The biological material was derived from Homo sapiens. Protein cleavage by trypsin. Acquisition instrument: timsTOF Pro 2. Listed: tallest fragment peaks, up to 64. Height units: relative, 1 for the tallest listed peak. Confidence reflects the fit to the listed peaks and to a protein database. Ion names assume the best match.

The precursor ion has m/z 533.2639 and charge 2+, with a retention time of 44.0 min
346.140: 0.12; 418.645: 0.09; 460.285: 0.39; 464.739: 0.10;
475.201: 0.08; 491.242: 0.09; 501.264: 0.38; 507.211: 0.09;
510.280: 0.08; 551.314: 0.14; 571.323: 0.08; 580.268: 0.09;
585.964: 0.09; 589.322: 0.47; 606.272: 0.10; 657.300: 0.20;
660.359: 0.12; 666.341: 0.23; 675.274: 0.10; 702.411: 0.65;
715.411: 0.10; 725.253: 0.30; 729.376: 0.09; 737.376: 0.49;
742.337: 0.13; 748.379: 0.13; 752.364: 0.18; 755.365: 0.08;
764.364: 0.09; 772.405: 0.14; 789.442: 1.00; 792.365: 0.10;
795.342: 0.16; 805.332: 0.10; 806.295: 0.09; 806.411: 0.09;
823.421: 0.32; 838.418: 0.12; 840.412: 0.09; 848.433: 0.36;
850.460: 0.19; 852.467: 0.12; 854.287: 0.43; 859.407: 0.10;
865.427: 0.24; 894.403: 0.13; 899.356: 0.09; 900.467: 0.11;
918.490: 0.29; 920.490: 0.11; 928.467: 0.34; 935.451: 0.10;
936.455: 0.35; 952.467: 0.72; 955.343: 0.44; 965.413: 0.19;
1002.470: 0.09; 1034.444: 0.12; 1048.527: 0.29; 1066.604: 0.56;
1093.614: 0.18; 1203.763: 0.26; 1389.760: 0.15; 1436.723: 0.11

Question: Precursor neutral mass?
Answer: From (m/z − 1.00728) × 2 we get 1064.513 Da.

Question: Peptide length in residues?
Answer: Its length is 9 residues.

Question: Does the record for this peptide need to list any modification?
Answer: Yes (oxidation on M1).

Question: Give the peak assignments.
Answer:
460.29 → y4
589.32 → y5
702.41 → y6
789.44 → y7
918.49 → y8
900.47 → y8-H2O
501.26 → precursor-CH4SO^2+

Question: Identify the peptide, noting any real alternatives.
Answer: M[+15.9949]ESLETALR (99%)